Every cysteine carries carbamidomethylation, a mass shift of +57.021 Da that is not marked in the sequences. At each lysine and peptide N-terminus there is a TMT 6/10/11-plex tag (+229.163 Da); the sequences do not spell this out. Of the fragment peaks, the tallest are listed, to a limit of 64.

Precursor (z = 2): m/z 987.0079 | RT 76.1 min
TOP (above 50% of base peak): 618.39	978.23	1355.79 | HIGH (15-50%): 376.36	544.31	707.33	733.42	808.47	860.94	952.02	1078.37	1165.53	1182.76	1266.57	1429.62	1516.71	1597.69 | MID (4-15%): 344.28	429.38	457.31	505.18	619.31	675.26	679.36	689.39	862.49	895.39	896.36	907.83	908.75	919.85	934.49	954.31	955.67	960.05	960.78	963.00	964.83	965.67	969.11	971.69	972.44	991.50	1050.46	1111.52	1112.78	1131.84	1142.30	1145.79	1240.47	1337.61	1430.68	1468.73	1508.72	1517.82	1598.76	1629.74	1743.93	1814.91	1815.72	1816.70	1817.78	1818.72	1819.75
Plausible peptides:
  NLSYTSSEEDLEK, 0.99
PTMs: only the fixed ones
Theoretical neutral mass: 1972.0043 Da
Share of listed intensity explained: 62%
Backbone bonds with an ion: 12 of 12
Protein match: Probable RNA-binding protein 19 (Rbm19, Q8R3C6)
Species: Mus musculus
Assigned peaks: 344.28 (b1+) | 376.36 (y1+) | 429.38 (a2+) | 457.31 (b2+) | 505.18 (y2+) | 544.31 (b3+) | 618.39 (y3+) | 619.31 (y3+ M+1) | 679.36 (a4+) | 689.39 (b4-H2O+) | 707.33 (b4+) | 733.42 (y4+) | 808.47 (b5+) | 862.49 (y5+) | 895.39 (b6+) | 978.23 (p-H2O++) | 991.50 (y6+) | 1111.52 (b8+) | 1165.53 (y8+) | 1240.47 (b9+) | 1266.57 (y9+) | 1337.61 (b10-H2O+) | 1355.79 (b10+) | 1429.62 (y10+) | 1430.68 (y10+ M+1) | 1468.73 (b11+) | 1516.71 (y11+) | 1517.82 (y11+ M+1) | 1597.69 (b12+) | 1598.76 (b12+ M+1) | 1629.74 (y12+)

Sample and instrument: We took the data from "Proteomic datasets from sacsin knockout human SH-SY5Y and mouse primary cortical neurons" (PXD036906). Sample: Mus musculus. Digestion protease: trypsin. Tandem mass spectra were obtained by CID. Fragment masses are of low resolution, good to about 0.5 m/z.